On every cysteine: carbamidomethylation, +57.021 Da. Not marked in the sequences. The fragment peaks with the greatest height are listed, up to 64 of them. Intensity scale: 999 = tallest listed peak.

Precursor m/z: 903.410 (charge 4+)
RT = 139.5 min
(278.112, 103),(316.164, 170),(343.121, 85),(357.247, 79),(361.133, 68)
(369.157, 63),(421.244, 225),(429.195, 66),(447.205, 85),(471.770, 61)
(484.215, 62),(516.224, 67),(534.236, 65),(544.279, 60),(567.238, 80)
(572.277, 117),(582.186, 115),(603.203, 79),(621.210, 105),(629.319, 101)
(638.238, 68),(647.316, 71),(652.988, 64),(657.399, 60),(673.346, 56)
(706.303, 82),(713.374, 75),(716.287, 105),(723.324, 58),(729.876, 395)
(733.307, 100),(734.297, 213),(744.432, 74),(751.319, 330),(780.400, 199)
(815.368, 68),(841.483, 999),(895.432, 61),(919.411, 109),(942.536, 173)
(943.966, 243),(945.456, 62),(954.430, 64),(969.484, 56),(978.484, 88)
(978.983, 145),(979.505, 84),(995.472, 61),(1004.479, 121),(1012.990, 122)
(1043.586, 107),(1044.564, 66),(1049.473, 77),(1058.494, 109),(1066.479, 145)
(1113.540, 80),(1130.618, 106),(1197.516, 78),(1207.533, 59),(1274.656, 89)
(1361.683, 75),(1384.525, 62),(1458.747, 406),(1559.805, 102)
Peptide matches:
* SGSEYNLPAFMSLCS[Phospho]PTETPSGSSTTPSSGRPLK - 0.98
Mods: phosphorylation on S15
Elemental formula: C149H237N40O58PS2
Calculated mass: 3609.6004 Da
Explained intensity: 74%
Backbone bonds with an ion: 18 of 33
Source protein: Protein bassoon (Bsn, O88778)
Location: 1144-1177
Measured neutral mass: 3609.611 Da
Explained peaks:
(278.112, 103) <int YN>,(316.164, 170) <int PAF>,(343.121, 85) <b4-H2O>,(357.247, 79) <y3>,(361.133, 68) <b4>
(369.157, 63) <n/a>,(421.244, 225) <y8++>,(429.195, 66) <int PTET>,(447.205, 85) <int PAFM>,(471.770, 61) <y9++>
(484.215, 62) <n/a>,(516.224, 67) <n/a>,(534.236, 65) <int PAFMS>,(544.279, 60) <n/a>,(567.238, 80) <n/a>
(572.277, 117) <n/a>,(582.186, 115) <n/a>,(603.203, 79) <n/a>,(621.210, 105) <b6-NH3>,(629.319, 101) <y13-NH3++>
(638.238, 68) <b6>,(647.316, 71) <int PAFMSL>,(652.988, 64) <n/a>,(657.399, 60) <y6>,(673.346, 56) <n/a>
(706.303, 82) <n/a>,(713.374, 75) <n/a>,(716.287, 105) <n/a>,(723.324, 58) <a7>,(729.876, 395) <y15++>
(733.307, 100) <b7-H2O>,(734.297, 213) <b7-NH3>,(744.432, 74) <y7>,(751.319, 330) <b7>,(780.400, 199) <y16++>
(815.368, 68) <n/a>,(841.483, 999) <y8>,(895.432, 61) <n/a>,(919.411, 109) <b9>,(942.536, 173) <y9>
(943.966, 243) <y19++>,(945.456, 62) <n/a>,(954.430, 64) <n/a>,(969.484, 56) <n/a>,(978.484, 88) <y20-H3PO4++>
(978.983, 145) <y20-H3PO4++ iso1>,(979.505, 84) <n/a>,(995.472, 61) <n/a>,(1004.479, 121) <n/a>,(1012.990, 122) <n/a>
(1043.586, 107) <y10>,(1044.564, 66) <n/a>,(1049.473, 77) <n/a>,(1058.494, 109) <y21-H3PO4++>,(1066.479, 145) <b10>
(1113.540, 80) <n/a>,(1130.618, 106) <y11>,(1197.516, 78) <b11>,(1207.533, 59) <y23++>,(1274.656, 89) <y13>
(1361.683, 75) <y14>,(1384.525, 62) <n/a>,(1458.747, 406) <y15>,(1559.805, 102) <y16>

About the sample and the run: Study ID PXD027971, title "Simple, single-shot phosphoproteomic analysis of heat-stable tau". The study covers Macaca mulatta and Rattus norvegicus. Proteins were subjected to digestion with trypsin. Spectrometer: Q Exactive.